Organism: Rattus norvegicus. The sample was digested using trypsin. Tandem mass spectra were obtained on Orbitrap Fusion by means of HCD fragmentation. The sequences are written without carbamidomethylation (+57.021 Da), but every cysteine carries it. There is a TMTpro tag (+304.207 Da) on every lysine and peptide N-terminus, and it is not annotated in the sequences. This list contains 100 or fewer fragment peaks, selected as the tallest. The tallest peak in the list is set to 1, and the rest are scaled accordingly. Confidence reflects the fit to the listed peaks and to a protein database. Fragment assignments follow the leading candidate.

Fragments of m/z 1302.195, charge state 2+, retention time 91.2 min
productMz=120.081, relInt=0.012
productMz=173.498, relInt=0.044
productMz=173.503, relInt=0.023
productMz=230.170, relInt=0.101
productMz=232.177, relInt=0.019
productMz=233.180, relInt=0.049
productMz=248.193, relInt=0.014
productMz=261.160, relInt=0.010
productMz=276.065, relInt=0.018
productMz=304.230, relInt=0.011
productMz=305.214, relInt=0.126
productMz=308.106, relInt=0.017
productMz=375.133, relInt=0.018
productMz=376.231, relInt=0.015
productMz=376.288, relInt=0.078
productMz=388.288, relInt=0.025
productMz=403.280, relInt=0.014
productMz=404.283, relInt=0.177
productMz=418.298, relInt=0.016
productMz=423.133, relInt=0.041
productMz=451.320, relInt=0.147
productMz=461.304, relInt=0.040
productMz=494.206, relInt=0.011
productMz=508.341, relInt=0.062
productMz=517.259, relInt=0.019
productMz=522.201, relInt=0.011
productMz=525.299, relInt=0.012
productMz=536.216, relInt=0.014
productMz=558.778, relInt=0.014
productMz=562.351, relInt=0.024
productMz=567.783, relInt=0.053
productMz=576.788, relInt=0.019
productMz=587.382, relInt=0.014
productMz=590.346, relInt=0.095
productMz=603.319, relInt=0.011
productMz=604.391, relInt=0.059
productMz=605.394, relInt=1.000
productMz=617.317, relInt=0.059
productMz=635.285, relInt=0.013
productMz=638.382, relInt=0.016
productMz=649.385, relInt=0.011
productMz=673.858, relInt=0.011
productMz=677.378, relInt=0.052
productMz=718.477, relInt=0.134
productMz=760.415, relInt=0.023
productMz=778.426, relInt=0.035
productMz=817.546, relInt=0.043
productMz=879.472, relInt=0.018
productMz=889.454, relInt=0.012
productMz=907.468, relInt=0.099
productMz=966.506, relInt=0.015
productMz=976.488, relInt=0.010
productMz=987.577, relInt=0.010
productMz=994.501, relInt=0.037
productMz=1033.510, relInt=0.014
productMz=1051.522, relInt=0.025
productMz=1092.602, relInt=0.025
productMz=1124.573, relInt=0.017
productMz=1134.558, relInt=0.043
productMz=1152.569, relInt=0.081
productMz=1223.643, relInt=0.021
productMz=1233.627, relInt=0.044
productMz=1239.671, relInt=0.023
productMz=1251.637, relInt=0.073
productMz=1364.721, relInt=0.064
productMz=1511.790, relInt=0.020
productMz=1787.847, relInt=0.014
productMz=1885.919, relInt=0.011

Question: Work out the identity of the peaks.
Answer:
605.394: y_3
404.283: b_1
451.320: y_1
718.477: y_4
305.214: cleaved tag
907.468: b_6
590.346: b_3
1152.569: b_9
376.288: a_1
1251.637: b_10
1364.721: b_11
508.341: y_2
677.378: b_4
1233.627: b_10-H2O
817.546: y_5
1134.558: b_9-H2O
423.133: FCD internal
461.304: b_2
994.501: b_7
778.426: b_5
1051.522: b_8
1092.602: y_7
562.351: a_3
1239.671: y_8
760.415: b_5-H2O
1223.643: a_10
1511.790: b_12
375.133: CDV internal
276.065: CD internal
879.472: a_6
1124.573: a_9
308.106: FC internal
966.506: a_7
587.382: y_3-H2O
536.216: IFCD internal
1033.510: b_8-H2O
889.454: b_6-H2O
120.081: imm F
1885.919: b_15
522.201: FCDV internal
649.385: a_4
261.160: IF internal
976.488: b_7-H2O

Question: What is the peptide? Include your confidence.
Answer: VGESTESGTVIFCDVLPGK - 99%

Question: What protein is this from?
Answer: Ubiquitin carboxyl-terminal hydrolase CYLD (Cyld, Q66H62), residues 240 to 258.

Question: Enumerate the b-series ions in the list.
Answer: b1, b2, b3, b4, b5, b6, b7, b8, b9, b10, b11, b12 and b15.